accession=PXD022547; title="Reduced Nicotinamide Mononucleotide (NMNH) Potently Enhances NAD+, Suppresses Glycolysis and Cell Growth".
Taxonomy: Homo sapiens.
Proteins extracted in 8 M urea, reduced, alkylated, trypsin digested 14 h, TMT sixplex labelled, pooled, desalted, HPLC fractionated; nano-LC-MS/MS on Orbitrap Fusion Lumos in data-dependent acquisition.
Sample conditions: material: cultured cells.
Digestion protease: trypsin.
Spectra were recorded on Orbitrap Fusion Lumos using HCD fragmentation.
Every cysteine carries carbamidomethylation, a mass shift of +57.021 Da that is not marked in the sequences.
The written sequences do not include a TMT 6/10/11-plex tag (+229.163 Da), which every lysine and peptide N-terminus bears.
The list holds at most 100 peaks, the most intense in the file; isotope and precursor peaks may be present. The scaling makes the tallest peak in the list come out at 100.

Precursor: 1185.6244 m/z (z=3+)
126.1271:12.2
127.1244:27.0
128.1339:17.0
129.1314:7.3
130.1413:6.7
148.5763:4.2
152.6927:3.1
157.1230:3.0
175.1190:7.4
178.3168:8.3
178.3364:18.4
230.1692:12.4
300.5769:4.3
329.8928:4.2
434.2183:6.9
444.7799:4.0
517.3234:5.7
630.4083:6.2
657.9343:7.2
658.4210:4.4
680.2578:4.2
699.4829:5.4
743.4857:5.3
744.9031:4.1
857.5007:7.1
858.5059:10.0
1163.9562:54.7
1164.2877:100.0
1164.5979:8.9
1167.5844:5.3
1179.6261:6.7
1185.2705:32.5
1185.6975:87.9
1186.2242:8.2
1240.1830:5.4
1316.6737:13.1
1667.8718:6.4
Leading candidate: SSILLDVKPWDDETDM(+15.99)AKLEECVR as its M+2 isotope - 85%
PTMs: oxidation on M16
Elemental formula: C146[13C]12H257N34[15N]3O50S2
Calculated monoisotopic mass: 3551.8460 Da
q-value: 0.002
Neutral mass: 3553.851 Da (M+2 peak)
Order not shown by the fragments: S1-I3, V7-K8, P9-E21, C22-V23
Annotation:
126.1271,reporter
127.1244,reporter
128.1339,reporter
129.1314,reporter
130.1413,reporter
175.1190,y1
230.1692,cleaved tag
434.2183,y3
517.3234,b3
630.4083,b4
657.9343,b8^2
743.4857,b5
858.5059,b6